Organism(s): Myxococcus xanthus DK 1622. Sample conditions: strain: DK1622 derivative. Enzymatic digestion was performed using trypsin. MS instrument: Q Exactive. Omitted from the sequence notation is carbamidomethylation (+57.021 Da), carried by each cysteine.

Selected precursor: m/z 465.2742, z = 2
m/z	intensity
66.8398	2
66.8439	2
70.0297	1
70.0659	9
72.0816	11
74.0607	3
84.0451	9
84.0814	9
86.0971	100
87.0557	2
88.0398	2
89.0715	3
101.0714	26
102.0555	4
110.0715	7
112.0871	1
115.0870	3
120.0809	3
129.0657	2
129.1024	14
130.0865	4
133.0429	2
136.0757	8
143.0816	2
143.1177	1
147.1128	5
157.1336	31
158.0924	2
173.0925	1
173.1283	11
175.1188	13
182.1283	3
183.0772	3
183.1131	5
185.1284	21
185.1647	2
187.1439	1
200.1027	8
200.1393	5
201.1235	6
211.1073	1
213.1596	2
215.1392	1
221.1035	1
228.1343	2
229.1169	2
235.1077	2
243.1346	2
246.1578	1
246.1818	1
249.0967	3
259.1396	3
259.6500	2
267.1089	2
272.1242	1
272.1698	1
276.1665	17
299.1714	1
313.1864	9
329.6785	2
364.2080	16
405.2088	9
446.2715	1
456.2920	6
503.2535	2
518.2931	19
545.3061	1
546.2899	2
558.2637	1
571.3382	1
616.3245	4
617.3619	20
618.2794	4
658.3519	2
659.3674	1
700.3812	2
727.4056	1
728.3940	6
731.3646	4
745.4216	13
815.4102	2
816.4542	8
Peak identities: Imm-V at 72.0816, Imm-T at 74.0607, Imm-E-18 at 84.0451, Imm-L/I at 86.0971, Imm-Q at 101.0714, Imm-E at 102.0555, Imm-R-17 at 112.0871, a(2) at 157.1336, y(1)-17 at 158.0924, y(1) at 175.1188, b(2) at 185.1284, int VI-28 at 185.1647, int AQ at 200.1027, int QV-28 at 200.1393, int VI at 213.1596, int IE-28 at 215.1392, int QV at 228.1343, int IE at 243.1346, y(2)-17 at 259.1396, y(4)^2+ at 259.6500, y(2) at 276.1665, int AQV at 299.1714, b(3) at 313.1864, y(6)-18^2+ at 364.2080, y(3) at 405.2088, y(4) at 518.2931, y(5) at 617.3619, y(6)-18 at 727.4056, y(6)-17 at 728.3940, y(6) at 745.4216, y(7) at 816.4542
Leading candidate: LAQVIETR
ID confidence: 0.99
Alternative assignments: none close
Chemical formula: C40H72N12O13
Calculated monoisotopic mass: 928.5342 Da
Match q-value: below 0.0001
Source protein: Adventurous gliding motility protein AgmK (agmK, Q1D2V1)
Species: Myxococcus xanthus
Neutral mass: 928.534 Da
Order taken from the database: none